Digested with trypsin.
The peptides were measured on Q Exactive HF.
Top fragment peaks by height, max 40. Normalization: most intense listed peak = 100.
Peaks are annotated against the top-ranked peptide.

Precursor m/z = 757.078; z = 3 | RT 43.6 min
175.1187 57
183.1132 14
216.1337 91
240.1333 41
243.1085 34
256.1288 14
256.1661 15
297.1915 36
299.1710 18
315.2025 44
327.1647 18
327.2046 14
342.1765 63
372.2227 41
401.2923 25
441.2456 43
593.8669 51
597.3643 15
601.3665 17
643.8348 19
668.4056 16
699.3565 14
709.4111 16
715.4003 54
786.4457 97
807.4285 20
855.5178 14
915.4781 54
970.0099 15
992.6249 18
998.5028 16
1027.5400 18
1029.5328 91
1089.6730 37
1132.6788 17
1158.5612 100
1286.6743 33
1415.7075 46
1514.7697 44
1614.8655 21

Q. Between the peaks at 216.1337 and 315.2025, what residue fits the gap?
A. That is a gap of 99.0688, so it matches valine (V) (residue mass 99.0684).

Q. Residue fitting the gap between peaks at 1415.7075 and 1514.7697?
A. The observed gap, 99.0622, agrees with the residue mass of valine (V), 99.0684.

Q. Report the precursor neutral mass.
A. Subtract 1.00728 from the m/z and multiply the result by 3: 2268.212 Da.

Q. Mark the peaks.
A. y1+ +R = 175.1187, y3+ +LL = 401.2923, y5+ +AE = 601.3665, y6+ +N = 715.4003, y7+ +A = 786.4457, y8+ +E = 915.4781, y9+ +N = 1029.5328, y10+ +E = 1158.5612, y11+ +K = 1286.6743, y11++ = 643.8348, y12+ +E = 1415.7075, y13+ +V = 1514.7697, y14++ +V = 807.4285, y18++ = 1027.5400, b2+ +SK = 216.1337, b3+ +V = 315.2025, y12-H2O++ = 699.3565, b3-H2O+ = 297.1915, internal NQ = 243.1085, internal QVV = 327.2046, internal VNQ = 342.1765, internal VNQV = 441.2456

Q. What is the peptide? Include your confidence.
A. SKVNQVVVEKENEANAELLR
Confidence: 99%
Alternatives: n/a

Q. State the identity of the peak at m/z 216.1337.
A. The peak at m/z 216.1337 comes from b2+, that is, the first 2 residues (SK), charge 1+.

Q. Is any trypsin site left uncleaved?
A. The peptide has 2, after K2 and K10.

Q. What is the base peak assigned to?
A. m/z 1158.5612 represents y10+, namely the last 10 residues (ENEANAELLR), charge 1+.